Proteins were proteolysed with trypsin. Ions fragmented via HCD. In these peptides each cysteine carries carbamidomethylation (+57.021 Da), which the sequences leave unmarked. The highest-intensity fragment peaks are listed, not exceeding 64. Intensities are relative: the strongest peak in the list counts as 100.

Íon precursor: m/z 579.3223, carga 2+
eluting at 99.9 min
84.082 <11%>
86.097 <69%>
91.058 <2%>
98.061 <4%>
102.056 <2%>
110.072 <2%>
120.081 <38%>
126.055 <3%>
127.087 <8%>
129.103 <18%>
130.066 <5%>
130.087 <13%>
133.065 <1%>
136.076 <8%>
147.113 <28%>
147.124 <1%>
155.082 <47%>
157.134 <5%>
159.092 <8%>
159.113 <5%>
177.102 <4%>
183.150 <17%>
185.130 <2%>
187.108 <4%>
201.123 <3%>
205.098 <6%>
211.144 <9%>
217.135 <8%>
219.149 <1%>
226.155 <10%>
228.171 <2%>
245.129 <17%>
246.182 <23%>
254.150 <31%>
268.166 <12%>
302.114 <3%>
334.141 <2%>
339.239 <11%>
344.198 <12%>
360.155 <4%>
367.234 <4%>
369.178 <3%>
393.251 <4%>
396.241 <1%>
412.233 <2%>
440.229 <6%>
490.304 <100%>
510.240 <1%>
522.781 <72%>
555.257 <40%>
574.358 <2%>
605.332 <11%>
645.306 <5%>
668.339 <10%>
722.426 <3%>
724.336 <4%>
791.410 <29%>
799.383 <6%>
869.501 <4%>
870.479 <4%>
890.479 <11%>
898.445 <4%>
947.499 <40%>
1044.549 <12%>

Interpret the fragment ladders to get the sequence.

Precursor: m/z 579.3223; charge: 2+; neutral mass: 1156.630 Da.

The y ladder begins at 19.018 (water plus a proton) and is read from the C-terminus:
y1 147.113: +128.095 = K
y2 246.182: +99.069 = V
y3 393.251: +147.069 = F
y4 490.304: +97.053 = P
y5 605.332: +115.028 = D
y6 791.410: +186.078 = W
y7 890.479: +99.069 = V
y8 947.499: +57.020 = G
y9 1044.549: +97.050 = P
From: last y ion; to: whole peptide (MH+); difference: 113.09 = L/I

The b-ion series, read from the N-terminus, with a start of 1.007 (one proton):
b2 211.144: +210.137 = a gap, perhaps L/I + P
b3 268.166: +57.022 = G
b4 367.234: +99.068 = V
b6 668.339: +301.105 = a gap, perhaps D + W

The match is the peptide IPGVWDPFVK. Its calculated mass is 1156.628 Da. Caveat: nothing in these steps tells L from I.

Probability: 99%
Assigned peaks:
84.082: K-NH3 immonium
86.097: L/I immonium
120.081: F immonium
127.087: int(PG-CO)
129.103: y1-H2O
130.087: y1-NH3
147.113: y1
155.082: int(PG)
159.092: W immonium
183.150: a2
211.144: b2
217.135: int(PF-CO)
228.171: y2-H2O
245.129: int(PF)
246.182: y2
254.150: int(PGV)
268.166: b3
302.114: int(WD)
339.239: a4
344.198: int(PFV)
360.155: int(DPF)
367.234: b4
393.251: y3
440.229: int(PGVW)
490.304: y4
522.781: y9^2
555.257: int(PGVWD)
605.332: y5
668.339: b6
791.410: y6
890.479: y7
947.499: y8
1044.549: y9